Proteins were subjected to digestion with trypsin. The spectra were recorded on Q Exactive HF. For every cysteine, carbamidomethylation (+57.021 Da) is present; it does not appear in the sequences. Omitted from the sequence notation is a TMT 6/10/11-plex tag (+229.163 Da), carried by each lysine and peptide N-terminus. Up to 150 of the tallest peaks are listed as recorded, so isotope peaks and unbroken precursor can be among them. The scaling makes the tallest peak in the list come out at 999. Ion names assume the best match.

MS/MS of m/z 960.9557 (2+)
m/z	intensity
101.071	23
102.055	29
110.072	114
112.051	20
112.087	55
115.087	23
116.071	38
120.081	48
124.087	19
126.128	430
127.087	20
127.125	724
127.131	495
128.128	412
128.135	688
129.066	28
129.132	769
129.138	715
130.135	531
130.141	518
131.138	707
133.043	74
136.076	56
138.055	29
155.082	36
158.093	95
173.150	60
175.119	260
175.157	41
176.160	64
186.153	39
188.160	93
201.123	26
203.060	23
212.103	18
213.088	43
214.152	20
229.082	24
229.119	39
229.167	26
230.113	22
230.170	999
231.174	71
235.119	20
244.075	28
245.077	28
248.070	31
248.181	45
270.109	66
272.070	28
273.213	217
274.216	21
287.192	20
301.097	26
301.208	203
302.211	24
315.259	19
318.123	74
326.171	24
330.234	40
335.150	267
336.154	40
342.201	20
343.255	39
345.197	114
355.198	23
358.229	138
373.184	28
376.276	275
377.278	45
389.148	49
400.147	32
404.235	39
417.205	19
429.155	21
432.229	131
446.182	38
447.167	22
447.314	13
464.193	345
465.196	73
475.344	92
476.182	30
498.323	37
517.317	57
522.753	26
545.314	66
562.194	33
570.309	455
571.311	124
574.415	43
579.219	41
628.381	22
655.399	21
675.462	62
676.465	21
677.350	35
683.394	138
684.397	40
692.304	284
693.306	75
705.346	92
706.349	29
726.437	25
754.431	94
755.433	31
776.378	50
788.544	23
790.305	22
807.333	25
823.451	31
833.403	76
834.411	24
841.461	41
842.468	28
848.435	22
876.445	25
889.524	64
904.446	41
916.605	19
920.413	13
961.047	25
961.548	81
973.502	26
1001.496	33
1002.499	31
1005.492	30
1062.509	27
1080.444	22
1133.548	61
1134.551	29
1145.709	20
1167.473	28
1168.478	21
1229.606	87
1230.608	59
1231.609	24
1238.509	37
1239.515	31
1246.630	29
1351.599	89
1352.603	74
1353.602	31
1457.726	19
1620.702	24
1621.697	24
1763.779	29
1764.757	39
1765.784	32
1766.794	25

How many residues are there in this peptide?
It has 15 residues.

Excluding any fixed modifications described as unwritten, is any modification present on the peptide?
No, there is none to report.

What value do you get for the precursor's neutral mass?
In daltons, 1919.897, from (m/z − 1.00728) × 2.

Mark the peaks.
y_1 = 175.119, y_2 = 335.150, y_3 = 464.193, y_4 = 579.219, y_5 = 692.304, y_6 = 807.333, y_7 = 920.413, y_8 = 1080.444, y_9 = 1167.473, y_10 = 1238.509, y_11 = 1351.599, y_14 = 1620.702, b_1 = 301.208, b_2 = 358.229, b_4 = 570.309, b_5 = 683.394, b_6 = 754.431, b_7 = 841.461, b_8 = 1001.496, b_10 = 1229.606, b_12 = 1457.726, y_1-NH3 = 158.093, y_2-NH3 = 318.123, y_3-H2O = 446.182, y_3-NH3 = 447.167, y_4-NH3 = 562.194, y_6-NH3 = 790.305, b_7-H2O = 823.451, a_1 = 273.213, a_2 = 330.234, a_5 = 655.399, a_6 = 726.437, a_8 = 973.502, internal GP-CO = 127.087, internal GP = 155.082, internal DL-CO = 201.123, internal PD = 213.088, internal DL = 229.119, internal DE = 245.077, internal SC = 248.070, internal GPD = 270.109, internal PDL = 326.171, internal LDI = 342.201, internal CLD = 389.148, internal SCLD = 476.182, imm(E) = 102.055, imm(R-NH3) = 112.087, imm(C(cam)) = 133.043, cleaved tag = 230.170, reporter ion = 126.128, reporter ion = 127.125, reporter ion = 127.131, reporter ion = 128.128, reporter ion = 128.135, reporter ion = 129.132, reporter ion = 129.138, reporter ion = 130.135, reporter ion = 130.141, reporter ion = 131.138, cleaved tag isotope = 231.174, a_1 isotope = 274.216, b_1 isotope = 302.211, y_2 isotope = 336.154, y_3 isotope = 465.196, b_4 isotope = 571.311, b_5 isotope = 684.397, y_5 isotope = 693.306, b_6 isotope = 755.433, b_7 isotope = 842.468, b_8 isotope = 1002.499, y_9 isotope = 1168.478, b_10 isotope = 1230.608, b_10 2nd isotope = 1231.609, y_10 isotope = 1239.515, y_11 isotope = 1352.603, y_11 2nd isotope = 1353.602, y_14 isotope = 1621.697

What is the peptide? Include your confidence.
AGPDLASCLDIDECR (confident)

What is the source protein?
Latent-transforming growth factor beta-binding protein 4 (Ltbp4, Q8K4G1), residues 994 to 1008.

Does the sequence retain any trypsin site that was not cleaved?
No, none.

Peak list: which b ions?
b1, b2, b4, b5, b6, b7, b8, b10 and b12.

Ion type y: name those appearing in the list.
y1, y2, y3, y4, y5, y6, y7, y8, y9, y10, y11 and y14.